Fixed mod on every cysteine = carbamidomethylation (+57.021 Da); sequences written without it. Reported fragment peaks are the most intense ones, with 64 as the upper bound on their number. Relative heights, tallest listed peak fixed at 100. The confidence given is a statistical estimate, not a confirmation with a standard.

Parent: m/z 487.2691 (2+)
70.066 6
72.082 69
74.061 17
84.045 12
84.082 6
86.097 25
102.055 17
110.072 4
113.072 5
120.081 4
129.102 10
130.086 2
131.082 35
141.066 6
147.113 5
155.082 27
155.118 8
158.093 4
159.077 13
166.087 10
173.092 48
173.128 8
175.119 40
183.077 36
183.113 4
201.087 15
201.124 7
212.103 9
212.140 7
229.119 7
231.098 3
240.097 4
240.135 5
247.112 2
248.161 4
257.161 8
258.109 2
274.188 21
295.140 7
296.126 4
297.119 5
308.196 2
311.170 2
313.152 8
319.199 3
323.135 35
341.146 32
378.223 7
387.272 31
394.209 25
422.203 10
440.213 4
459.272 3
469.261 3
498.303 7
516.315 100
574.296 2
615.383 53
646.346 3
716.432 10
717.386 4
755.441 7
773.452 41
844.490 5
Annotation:
  516.32 y4
  72.08 immonium V
  615.38 y5
  173.09 a2
  773.45 y7
  175.12 y1
  183.08 b2-H2O
  131.08 int. GT-CO
  341.15 b4-H2O
  387.27 y3
  86.10 immonium L/I
  274.19 y2
  102.06 a1
  74.06 immonium T
  201.09 b2
  159.08 int. GT
  84.05 immonium E-H2O
  716.43 y6
  257.16 y2-NH3
  173.13 int. TV-CO
  498.30 y4-H2O
  229.12 int. VE
  378.22 y7-H2O^2
  201.12 int. TV
  755.44 y7-H2O
  141.07 int. GT-H2O
  844.49 y8
  158.09 y1-NH3
  183.11 int. TV-H2O
  240.10 b3-H2O
  440.21 b5-H2O
  308.20 y5^2
  258.11 b3
Peptide: EAGTVEIVR - 0.99
Modifications: none | Monoisotopic mass: 972.5240 Da | Mass error: -0.4 ppm | Explained intensity: 75% | Backbone bonds with an ion: 8 of 8 | Taxon: Paracoccus denitrificans

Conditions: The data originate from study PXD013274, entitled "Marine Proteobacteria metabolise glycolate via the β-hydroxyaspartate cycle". The sample originates from Paracoccus denitrificans PD1222. Sample conditions: strain: PD1222; material: cells; time: mid-exponential phase; extract: SDS lysate, tryptic peptides (SP3). Digested with trypsin. Spectrometer: Q Exactive.